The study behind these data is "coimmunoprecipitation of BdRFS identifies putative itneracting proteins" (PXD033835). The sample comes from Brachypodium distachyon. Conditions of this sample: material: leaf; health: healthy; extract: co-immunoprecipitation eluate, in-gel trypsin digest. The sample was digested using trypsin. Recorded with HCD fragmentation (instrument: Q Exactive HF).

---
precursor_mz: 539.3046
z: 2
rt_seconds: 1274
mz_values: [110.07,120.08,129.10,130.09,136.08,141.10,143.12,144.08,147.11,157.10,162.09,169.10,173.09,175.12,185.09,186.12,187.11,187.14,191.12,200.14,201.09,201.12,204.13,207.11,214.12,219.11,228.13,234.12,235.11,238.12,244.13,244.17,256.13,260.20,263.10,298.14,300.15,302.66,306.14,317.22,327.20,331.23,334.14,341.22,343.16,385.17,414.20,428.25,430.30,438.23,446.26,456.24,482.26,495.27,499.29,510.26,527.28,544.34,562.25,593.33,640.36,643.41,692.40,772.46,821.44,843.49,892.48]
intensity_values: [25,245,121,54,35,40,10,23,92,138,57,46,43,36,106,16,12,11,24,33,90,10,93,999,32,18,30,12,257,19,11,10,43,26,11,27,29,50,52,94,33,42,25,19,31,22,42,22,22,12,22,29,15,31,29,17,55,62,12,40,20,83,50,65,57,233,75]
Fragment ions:
120.08: imm F
129.10: y1-H2O
130.09: y1-NH3
147.11: y1
173.09: internal-AE-CO
186.12: y2-H2O
187.11: y2-NH3
191.12: internal-FA-CO
200.14: internal-NI-CO
201.09: internal-AE
204.13: y2
207.11: a2
214.12: internal-VN
219.11: internal-FA
228.13: internal-NI
235.11: b2
300.15: internal-AEV
306.14: b3
317.22: y3
327.20: internal-VNI
341.22: internal-NIL
343.16: internal-EVN
414.20: internal-AEVN
430.30: y4
456.24: internal-EVNI
544.34: y5
643.41: y6
772.46: y7
843.49: y8
Candidate: SFAEVNILGK
Confidence in the match: firm, 99%
Elemental formula: C49H80N12O15
Calculated monoisotopic mass: 1076.5866 Da
Precursor mass error: +7.5 ppm
Share of listed intensity explained: 70%
Backbone bonds with an ion: 8 of 9